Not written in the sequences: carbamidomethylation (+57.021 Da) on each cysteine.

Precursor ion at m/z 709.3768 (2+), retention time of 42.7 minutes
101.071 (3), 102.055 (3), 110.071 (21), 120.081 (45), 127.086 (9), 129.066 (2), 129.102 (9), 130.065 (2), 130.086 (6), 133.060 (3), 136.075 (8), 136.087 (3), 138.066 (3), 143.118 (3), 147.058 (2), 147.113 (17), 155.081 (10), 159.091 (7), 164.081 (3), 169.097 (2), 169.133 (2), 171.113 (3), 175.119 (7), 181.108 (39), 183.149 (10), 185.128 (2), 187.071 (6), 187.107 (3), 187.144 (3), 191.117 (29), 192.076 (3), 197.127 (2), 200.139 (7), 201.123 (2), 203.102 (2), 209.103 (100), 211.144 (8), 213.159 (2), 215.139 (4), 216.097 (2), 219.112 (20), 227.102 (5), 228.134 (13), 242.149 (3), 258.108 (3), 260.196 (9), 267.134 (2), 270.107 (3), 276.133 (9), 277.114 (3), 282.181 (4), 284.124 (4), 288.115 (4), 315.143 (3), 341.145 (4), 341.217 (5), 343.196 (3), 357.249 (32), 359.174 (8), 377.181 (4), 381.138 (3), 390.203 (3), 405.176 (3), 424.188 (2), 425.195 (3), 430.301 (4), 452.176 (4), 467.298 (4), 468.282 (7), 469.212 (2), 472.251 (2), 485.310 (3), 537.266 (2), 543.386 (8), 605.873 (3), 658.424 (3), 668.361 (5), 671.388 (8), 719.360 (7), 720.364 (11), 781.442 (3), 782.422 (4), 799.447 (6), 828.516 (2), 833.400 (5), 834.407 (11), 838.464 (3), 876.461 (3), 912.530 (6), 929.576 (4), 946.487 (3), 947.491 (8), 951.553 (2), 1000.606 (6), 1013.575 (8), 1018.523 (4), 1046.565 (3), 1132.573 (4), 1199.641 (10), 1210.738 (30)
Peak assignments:
ion	m/z
y1	147.11
y2	260.20
y3	357.25
y4	485.31
y5	671.39
y6	799.45
y7	912.53
y8	1013.58
y10	1199.64
b2	219.11
b3	276.13
b4	405.18
y1-H2O	129.10
y1-NH3	130.09
y4-H2O	467.30
y4-NH3	468.28
y6-NH3	782.42
a2	191.12
a4	377.18
int(AGE)	258.11
int(TLQ)	343.20
imm Q	101.07
imm E	102.06
imm F	120.08
imm W	159.09
What it could be: {"FAGETLQWQPLK": "99%"}
Modifications: none | Chemical formula: C67H100N16O18 | Precursor error: -0.8 ppm | Intensity explained: 34% | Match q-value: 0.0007 | Species: Arabidopsis thaliana | Cleavage: one end was not made by the enzyme

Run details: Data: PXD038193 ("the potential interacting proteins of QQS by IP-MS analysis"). organism=Arabidopsis thaliana. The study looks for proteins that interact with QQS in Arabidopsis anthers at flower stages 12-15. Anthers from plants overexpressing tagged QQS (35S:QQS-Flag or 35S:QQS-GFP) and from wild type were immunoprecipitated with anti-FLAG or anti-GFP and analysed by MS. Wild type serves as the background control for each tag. Sample details: material: anthers; time: flower stage 12-15; genotype: QQS overexpression (35S:QQS-Flag); extract: anti-FLAG immunoprecipitation. Proteins were cut into peptides with trypsin. The peptide ions were fragmented by HCD; the mass spectrometer was LTQ.